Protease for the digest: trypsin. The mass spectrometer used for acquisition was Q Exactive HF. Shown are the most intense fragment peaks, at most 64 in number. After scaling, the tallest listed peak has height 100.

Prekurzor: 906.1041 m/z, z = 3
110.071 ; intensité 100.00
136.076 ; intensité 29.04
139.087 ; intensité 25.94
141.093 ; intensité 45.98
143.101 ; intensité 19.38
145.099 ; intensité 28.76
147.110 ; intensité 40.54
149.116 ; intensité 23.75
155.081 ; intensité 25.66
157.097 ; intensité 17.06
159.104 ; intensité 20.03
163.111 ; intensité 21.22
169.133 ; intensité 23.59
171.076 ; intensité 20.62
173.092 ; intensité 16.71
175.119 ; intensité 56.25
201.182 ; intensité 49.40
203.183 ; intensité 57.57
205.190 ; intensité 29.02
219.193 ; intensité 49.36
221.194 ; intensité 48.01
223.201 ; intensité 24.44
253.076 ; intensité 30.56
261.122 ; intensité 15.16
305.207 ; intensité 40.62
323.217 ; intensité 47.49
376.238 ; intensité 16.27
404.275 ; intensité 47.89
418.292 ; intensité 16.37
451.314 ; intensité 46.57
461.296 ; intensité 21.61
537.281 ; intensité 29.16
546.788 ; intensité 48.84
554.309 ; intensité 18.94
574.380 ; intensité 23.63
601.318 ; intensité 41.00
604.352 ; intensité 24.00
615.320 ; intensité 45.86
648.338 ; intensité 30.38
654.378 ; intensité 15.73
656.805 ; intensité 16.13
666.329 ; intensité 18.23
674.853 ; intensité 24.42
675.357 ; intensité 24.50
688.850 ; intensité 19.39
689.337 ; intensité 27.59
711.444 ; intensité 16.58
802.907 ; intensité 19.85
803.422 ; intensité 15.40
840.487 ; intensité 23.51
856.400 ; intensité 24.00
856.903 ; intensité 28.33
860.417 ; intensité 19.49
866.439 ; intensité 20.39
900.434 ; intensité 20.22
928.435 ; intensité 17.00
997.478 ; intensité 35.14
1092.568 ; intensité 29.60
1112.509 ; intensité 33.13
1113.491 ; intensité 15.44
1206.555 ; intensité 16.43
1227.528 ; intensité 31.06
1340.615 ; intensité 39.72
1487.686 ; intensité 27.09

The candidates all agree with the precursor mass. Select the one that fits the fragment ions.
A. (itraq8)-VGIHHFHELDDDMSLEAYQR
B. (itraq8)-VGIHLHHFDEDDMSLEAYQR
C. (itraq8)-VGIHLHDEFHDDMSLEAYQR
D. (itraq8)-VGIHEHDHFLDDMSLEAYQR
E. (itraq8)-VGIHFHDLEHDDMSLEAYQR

Answer: D
Totals of matched b and y ions: 13 for A, 13 for B, 13 for C, 20 for D and 13 for E.

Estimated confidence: high, 99%
Matched peaks: 110.071 [imm(H)], 175.119 [y1], 546.788 [b7²⁺], 404.275 [b1], 615.320 [b8²⁺], 1340.615 [y11], 997.478 [y8], 1112.509 [y9], 1227.528 [y10], 1092.568 [b7], 537.281 [y4], 136.076 [imm(Y)], 1487.686 [y12], 574.380 [b3], 840.487 [b5], 461.296 [b2], 866.439 [y7], 900.434 [p-NH3³⁺], 802.907 [b11²⁺], 860.417 [b12²⁺], 688.850 [b9²⁺], 666.329 [y5], 711.444 [b4]